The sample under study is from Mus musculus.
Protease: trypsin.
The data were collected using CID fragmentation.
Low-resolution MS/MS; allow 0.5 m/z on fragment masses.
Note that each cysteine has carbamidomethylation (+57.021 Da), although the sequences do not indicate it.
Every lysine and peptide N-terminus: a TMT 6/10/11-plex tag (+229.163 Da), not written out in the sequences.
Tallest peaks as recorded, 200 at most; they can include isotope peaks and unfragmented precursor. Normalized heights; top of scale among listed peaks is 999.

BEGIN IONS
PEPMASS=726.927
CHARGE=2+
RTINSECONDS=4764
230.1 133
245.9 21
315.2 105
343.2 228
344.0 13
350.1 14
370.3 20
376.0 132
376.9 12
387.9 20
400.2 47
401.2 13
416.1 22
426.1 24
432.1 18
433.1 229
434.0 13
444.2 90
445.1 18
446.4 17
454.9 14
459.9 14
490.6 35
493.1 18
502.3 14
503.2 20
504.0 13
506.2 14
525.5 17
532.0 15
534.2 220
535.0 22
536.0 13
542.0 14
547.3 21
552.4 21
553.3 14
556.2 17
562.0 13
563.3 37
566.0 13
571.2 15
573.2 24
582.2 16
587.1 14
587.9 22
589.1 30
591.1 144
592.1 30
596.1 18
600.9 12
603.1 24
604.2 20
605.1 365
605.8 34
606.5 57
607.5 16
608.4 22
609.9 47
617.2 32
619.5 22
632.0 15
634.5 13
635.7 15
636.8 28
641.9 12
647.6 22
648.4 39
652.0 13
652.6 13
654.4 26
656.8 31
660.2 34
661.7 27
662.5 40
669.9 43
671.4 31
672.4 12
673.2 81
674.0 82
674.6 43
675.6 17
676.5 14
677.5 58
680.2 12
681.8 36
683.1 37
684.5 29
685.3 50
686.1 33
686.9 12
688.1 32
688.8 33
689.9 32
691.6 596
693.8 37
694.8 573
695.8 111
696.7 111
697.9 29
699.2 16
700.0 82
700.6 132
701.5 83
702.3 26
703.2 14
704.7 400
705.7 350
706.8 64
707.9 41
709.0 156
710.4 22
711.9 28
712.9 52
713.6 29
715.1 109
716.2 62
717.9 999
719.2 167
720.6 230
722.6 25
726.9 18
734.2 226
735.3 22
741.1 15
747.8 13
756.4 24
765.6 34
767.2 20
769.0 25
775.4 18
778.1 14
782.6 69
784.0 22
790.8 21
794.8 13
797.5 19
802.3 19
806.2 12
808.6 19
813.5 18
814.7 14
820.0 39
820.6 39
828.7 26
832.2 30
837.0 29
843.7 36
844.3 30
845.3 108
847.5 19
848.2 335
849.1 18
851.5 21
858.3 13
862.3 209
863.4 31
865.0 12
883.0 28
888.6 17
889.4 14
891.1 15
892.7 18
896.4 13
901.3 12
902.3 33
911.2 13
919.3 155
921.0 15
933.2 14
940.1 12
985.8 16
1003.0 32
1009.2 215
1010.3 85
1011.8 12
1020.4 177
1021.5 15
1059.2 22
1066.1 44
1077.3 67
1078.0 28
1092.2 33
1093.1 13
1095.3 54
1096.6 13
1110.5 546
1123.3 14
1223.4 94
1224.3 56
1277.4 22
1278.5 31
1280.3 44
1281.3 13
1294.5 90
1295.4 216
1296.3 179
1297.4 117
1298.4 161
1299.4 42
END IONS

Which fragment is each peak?
mz,ion
376.0,y1
433.1,y2
534.2,y3
605.1,y4
734.2,y5
862.3,y6
1009.2,y7
1110.5,y8
343.2,b1
444.2,b2
591.1,b3
719.2,b4
848.2,b5
919.3,b6
1020.4,b7
1077.3,b8
844.3,y6-H2O
845.3,y6-NH3
426.1,b2-H2O
573.2,b3-H2O
902.3,b6-NH3
315.2,a1
717.9,precursor-H2O^2
376.9,y1 M+1
434.0,y2 M+1
445.1,b2 M+1
535.0,y3 M+1
592.1,b3 M+1
735.3,y5 M+1
849.1,b5 M+1
863.4,y6 M+1
1010.3,y7 M+1
1021.5,b7 M+1

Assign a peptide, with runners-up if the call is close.
LTFQEATGK (prob. 0.99)

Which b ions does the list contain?
b1, b2, b3, b4, b5, b6, b7 and b8.

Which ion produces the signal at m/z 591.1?
m/z: 591.1 | Ion: b3 | Description: the first 3 residues (LTF), charge 1+